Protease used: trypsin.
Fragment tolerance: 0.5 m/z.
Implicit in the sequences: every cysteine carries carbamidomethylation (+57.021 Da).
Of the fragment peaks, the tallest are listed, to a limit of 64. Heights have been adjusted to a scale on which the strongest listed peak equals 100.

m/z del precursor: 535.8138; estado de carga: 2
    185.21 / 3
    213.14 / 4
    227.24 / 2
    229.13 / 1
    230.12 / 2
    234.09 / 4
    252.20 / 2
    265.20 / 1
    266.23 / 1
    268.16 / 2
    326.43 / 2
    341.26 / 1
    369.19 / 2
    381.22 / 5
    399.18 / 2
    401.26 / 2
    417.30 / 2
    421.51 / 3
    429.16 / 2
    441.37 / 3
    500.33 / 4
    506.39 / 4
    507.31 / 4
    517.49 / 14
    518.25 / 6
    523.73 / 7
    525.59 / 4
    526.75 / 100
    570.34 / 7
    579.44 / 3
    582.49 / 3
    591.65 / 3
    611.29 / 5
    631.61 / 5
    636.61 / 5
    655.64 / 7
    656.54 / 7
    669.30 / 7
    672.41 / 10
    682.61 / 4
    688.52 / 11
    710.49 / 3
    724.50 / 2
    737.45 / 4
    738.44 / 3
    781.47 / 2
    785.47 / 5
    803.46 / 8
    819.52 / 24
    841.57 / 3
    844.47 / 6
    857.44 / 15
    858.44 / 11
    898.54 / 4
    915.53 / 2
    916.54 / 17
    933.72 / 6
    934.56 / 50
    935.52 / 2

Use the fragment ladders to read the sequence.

Precursor m/z 535.8138, charge 2+, neutral mass 1069.613 Da.

Here is the y series, read from the C-terminus and starting from water plus a proton (19.018):
y? 268.16: +249.14 = residues not identified by this step
y? 672.41: +404.25 = residues not identified by this step
y? 819.52: +147.11 = F
y? 934.56: +115.04 = D
From: last y ion; to: whole peptide (MH+); difference: 136.06 = residues not identified by this step

The b series goes from the N-terminus, and its starting value is a proton (1.007):
b2 252.20: +251.19 = a gap that may be H + N (this step gives no order)
b3 399.18: +146.98 = F
b? 803.46: +404.28 = residues not identified by this step
b? 916.54: +113.08 = L/I
Subtracting water and the last b ion from MH+: 136.07 = residues not identified by this step

Reading, N- to C-terminus: [136.06]DF[404.28]L[136.07] (unresolved stretches are given as masses). L stands for leucine or isoleucine, which have the same mass.

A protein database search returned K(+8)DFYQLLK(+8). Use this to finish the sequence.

Gap 136.06 -> K(+8) (136.109)
Gap 404.28 -> YQL (404.206)
Gap 136.07 -> K(+8) (136.109)
The peptide's calculated mass is 1069.614 Da.

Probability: 0.99
Annotation:
  234.09 b2-H2O
  252.20 b2
  268.16 y2
  399.18 b3
  526.75 prec-H2O 2+
  672.41 y5
  785.47 b6-H2O
  803.46 b6
  819.52 y6
  898.54 b7-H2O
  916.54 b7
  934.56 y7
  935.52 y7 isotope